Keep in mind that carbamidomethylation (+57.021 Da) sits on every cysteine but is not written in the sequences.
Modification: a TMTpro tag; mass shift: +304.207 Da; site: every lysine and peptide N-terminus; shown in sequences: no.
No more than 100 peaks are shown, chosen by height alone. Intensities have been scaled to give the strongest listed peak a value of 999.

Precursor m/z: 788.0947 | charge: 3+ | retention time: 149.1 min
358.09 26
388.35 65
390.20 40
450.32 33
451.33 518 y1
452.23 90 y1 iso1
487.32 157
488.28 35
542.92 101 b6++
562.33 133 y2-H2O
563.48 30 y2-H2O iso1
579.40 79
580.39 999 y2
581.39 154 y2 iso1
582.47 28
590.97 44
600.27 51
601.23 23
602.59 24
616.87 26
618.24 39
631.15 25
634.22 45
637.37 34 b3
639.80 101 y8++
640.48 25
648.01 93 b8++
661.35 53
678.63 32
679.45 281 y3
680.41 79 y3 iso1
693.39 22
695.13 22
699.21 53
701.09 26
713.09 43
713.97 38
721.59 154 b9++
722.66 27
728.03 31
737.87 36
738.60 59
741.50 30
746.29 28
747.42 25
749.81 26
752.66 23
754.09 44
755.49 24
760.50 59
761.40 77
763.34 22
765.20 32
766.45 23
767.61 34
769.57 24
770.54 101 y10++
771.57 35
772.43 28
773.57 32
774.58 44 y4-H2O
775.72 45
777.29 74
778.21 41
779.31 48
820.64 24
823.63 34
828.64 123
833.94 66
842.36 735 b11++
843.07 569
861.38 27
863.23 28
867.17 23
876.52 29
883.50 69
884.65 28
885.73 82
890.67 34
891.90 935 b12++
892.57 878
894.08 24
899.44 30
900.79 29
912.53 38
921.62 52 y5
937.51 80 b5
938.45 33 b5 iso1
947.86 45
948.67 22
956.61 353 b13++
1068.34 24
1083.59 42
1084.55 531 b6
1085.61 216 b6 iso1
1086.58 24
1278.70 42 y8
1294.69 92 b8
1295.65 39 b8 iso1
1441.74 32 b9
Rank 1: MSNWNFPIFELVEK - 99%
Modified residues: only the fixed ones
Molecular formula: C99[13C]14H170N20[15N]4O28S
Calculated monoisotopic mass: 2361.2688 Da
Error: -2.8 ppm
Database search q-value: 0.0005
Protein: cGMP-inhibited 3',5'-cyclic phosphodiesterase 3B (PDE3B, Q13370)
Residues: 674-687
Species: Homo sapiens
Measured neutral mass: 2361.262 Da

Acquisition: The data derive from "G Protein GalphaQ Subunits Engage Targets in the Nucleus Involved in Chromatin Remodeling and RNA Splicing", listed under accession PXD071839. The sample derives from Homo sapiens. Sample conditions: strain: HEK293A; material: cells; extract: streptavidin pulldown of biotinylated proteins; multiplexed conditions: Galphaq(Q209L)-TurboID, Galphaq(wild type)-TurboID, TurboID-CaaX control. Protease for the digest: trypsin. Mass spectrometer Orbitrap Fusion, fragmentation CID. Fragment m/z values are accurate only to about 0.5.